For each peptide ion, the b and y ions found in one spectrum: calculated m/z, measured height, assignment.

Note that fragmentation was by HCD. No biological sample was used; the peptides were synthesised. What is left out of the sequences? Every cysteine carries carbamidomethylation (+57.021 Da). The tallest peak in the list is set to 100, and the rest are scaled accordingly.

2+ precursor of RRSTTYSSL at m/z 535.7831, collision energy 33
132.102;47 "y1"
219.134;100 "y2"
251.148;7 "b4 2+"
301.672;19 "b5 2+"
306.166;18 "y3"
313.210;9 "b2"
383.204;28 "b6 2+"
426.720;66 "b7 2+"
457.733;6 "y8 2+"
469.229;5 "y4"
470.236;91 "b8 2+"
765.400;10 "b6"
914.458;5 "y8"

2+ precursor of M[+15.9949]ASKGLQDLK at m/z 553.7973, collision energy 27
147.113;35 "y1"
219.080;27 "b2"
260.197;100 "y2"
306.112;8 "b3"
375.224;8 "y3"
424.203;12 "b8 2+"
444.761;8 "y8 2+"
503.282;8 "y4"
604.312;4 "b6"
673.388;35 "y6"
732.371;4 "b7"
801.483;12 "y7"
847.398;81 "b8"
888.515;27 "y8"
959.552;8 "y9"
960.482;15 "b9"

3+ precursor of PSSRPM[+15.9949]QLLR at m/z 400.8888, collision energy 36
175.119;100 "y1"
185.092;6 "b2"
288.203;10 "y2"
387.221;16 "y6 2+"
401.287;13 "y3"
508.787;10 "y8 2+"
529.346;19 "y4"
552.303;39 "y9 2+"
773.434;10 "y6"

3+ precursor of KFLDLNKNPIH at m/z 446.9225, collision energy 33
156.077;100 "y1"
269.161;6 "y2"
276.171;2 "b2"
304.679;4 "y5 2+"
361.701;2 "y6 2+"
366.214;20 "y3"
389.255;3 "b3"
418.243;4 "y7 2+"
475.756;3 "y8 2+"
480.257;10 "y4"
504.282;8 "b4"
532.298;3 "y9 2+"
535.803;1 "b9 2+"
605.833;4 "y10 2+"
608.352;4 "y5"
617.366;3 "b5"
722.394;4 "y6"
731.409;2 "b6"
835.478;1 "y7"
859.504;2 "b7"
950.505;3 "y8"

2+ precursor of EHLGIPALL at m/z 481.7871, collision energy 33
132.102;41 "y1"
245.186;24 "y2"
267.109;20 "b2"
324.179;13 "b6 2+"
359.698;3 "b7 2+"
380.193;21 "b3"
413.276;8 "y4"
437.214;35 "b4"
550.298;100 "b5"
647.351;6 "b6"
718.388;71 "b7"
831.472;9 "b8"

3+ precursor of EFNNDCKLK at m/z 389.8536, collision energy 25
147.113;44 "y1"
194.650;2 "y3 2+"
260.197;29 "y2"
274.665;42 "y4 2+"
277.118;2 "b2"
332.178;29 "y5 2+"
388.292;7 "y3"
389.200;56 "y6 2+"
446.221;100 "y7 2+"
519.755;14 "y8 2+"
548.323;20 "y4"
663.349;20 "y5"
777.392;7 "y6"
891.435;1 "y7"

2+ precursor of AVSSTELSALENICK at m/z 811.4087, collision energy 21
147.113;15 "y1"
171.113;19 "b2"
258.145;12 "b3"
307.143;37 "y2"
345.177;3 "b4"
420.228;10 "y3"
446.225;6 "b5"
534.270;38 "y4"
575.267;25 "b6"
639.324;3 "y11 2+"
663.313;47 "y5"
682.840;4 "y12 2+"
688.351;30 "b7"
726.356;31 "y13 2+"
775.383;17 "b8"
775.890;2 "y14 2+"
776.397;54 "y6"
846.420;12 "b9"
847.434;55 "y7"
934.466;100 "y8"
959.504;15 "b10"
1047.550;56 "y9"
1088.547;12 "b11"
1176.593;33 "y10"
1202.590;6 "b12"
1277.641;18 "y11"
1315.674;12 "b13"
1364.673;9 "y12"
1451.705;24 "y13"
1475.705;6 "b14"

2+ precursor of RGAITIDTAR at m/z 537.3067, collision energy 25
175.119;19 "y1"
246.156;2 "y2"
347.204;100 "y3"
398.251;2 "b4"
414.732;3 "b8 2+"
499.299;2 "b5"
612.383;5 "b6"
676.362;2 "y6"
727.410;87 "b7"
828.457;5 "b8"
860.484;2 "y8"
899.495;14 "b9"
917.505;11 "y9"

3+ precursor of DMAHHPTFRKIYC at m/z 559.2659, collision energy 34
179.048;100 "y1"
247.075;29 "b2"
318.112;3 "b3"
342.112;26 "y2"
455.171;26 "b4"
494.258;3 "y7 2+"
542.784;50 "y8 2+"
583.291;3 "y4"
592.230;14 "b5"
611.313;53 "y9 2+"
667.843;6 "b11 2+"
679.843;11 "y10 2+"
715.362;15 "y11 2+"
739.392;3 "y5"
749.375;6 "b12 2+"
780.882;2 "y12 2+"
886.460;6 "y6"
987.508;9 "y7"
1084.561;58 "y8"
1221.595;6 "b10"

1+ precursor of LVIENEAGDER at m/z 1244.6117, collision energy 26
175.119;9 "y1"
304.162;100 "y2"
419.188;1 "y3"
476.210;2 "y4"
547.247;12 "y5"
676.290;2 "y6"
698.372;3 "b6"
769.409;2 "b7"
790.333;14 "y7"
941.457;3 "b9"
1070.500;2 "b10"